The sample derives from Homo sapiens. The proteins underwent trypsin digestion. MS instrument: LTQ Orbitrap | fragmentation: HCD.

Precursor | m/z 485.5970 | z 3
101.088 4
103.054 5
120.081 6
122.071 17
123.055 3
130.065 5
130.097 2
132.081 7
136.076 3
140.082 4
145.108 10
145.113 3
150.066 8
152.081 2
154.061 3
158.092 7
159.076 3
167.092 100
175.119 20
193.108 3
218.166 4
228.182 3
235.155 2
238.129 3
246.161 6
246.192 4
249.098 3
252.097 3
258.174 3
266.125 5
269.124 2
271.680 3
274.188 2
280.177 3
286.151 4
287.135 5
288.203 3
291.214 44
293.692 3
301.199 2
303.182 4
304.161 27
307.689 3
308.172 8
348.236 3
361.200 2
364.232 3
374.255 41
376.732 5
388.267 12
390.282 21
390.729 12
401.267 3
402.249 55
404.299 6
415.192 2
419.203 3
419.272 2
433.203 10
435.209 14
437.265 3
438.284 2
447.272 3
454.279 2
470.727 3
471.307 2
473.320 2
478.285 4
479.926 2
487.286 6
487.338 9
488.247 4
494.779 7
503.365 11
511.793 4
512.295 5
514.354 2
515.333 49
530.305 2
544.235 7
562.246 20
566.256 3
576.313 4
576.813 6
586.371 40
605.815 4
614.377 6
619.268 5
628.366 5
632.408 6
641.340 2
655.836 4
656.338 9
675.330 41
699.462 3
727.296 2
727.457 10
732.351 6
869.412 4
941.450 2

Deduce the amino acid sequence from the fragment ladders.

Precursor at m/z 485.5970 and 3+, hence neutral mass 1453.769 Da.

Stepping through the y ions from the C-terminus, beginning from water plus a proton (19.018):
y1 175.119: +156.101 = R
y2 304.161: +129.042 = E
y3 433.203: +129.042 = E
y4 562.246: +129.043 = E
y5 675.330: +113.084 = L/I
y6 869.412: +194.082 = H(+57.02)
From the final y ion to the whole peptide (MH+): 585.36 = a gap of unknown composition

b ladder (N-terminus first), start = proton (1.007):
b1 246.161: +245.154 = T with the terminal +144.10
b2 303.182: +57.021 = G
b3 402.249: +99.067 = V
b4 515.333: +113.084 = L/I
b5 586.371: +71.038 = A

The assignment is [iTRAQ4plex]-TGVLAH[Carbamidomethyl]LEEER, and calculation gives its mass as 1453.765 Da. The steps do not tell L from I, so the letters chosen there are not shown by the ladders.

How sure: 90%
Ions assigned: 175.119 [y1 +R], 304.161 [y2 +E], 433.203 [y3 +E], 562.246 [y4 +E], 675.330 [y5 +L], 869.412 [y6 +H[Carbamidomethyl]], 435.209 [y6^2], 470.727 [y7^2 +A], 576.813 [y9^2 +VL], 246.161 [b1 +[iTRAQ4plex]-T], 303.182 [b2 +G], 402.249 [b3 +V], 515.333 [b4 +L], 586.371 [b5 +A], 390.729 [b6^2 +H[Carbamidomethyl]], 447.272 [b7^2 +L], 511.793 [b8^2 +E], 576.313 [b9^2 +E], 158.092 [y1-17], 286.151 [y2-18], 287.135 [y2-17], 415.192 [y3-18], 544.235 [y4-18], 218.166 [a1], 374.255 [a3], 487.338 [a4], 479.926 [p-17^3], 238.129 [internal AH[Carbamidomethyl]-28], 266.125 [internal AH[Carbamidomethyl]], 280.177 [internal H[Carbamidomethyl]L-28], 308.172 [internal H[Carbamidomethyl]L], 566.256 [internal H[Carbamidomethyl]LEE], 512.295 [b8^2+i]